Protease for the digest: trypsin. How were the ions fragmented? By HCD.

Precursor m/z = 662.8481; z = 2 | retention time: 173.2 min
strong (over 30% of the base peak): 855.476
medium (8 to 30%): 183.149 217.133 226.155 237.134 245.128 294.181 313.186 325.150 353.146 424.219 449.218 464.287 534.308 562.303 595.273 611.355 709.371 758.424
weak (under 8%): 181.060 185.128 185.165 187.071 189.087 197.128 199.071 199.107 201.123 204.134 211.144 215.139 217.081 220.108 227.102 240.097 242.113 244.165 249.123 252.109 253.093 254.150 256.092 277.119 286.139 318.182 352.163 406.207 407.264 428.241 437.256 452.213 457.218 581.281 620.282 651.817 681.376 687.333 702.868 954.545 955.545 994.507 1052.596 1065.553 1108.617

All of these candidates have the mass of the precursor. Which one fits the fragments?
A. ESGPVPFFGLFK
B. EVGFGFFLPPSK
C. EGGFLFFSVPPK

A, sequence ESGPVPFFGLFK. Count the b and y ions that match: 10 for A, 2 for B and 2 for C.

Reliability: 0.99
What each peak is:
855.48: y7
562.30: internal PFFGL
611.36: y5
294.18: y2
353.15: b4-H2O
449.22: internal PFFG
709.37: internal PFFGLF
464.29: y4
758.42: y6
428.24: y7²⁺
352.16: internal FFG
189.09: a2
318.18: internal FGL
217.08: b2
1108.62: y10
254.15: internal GPV
199.07: b2-H2O
242.11: internal SGP
256.09: b3-H2O
452.21: b5-H2O
407.26: y3
955.55: y8 iso1
954.55: y8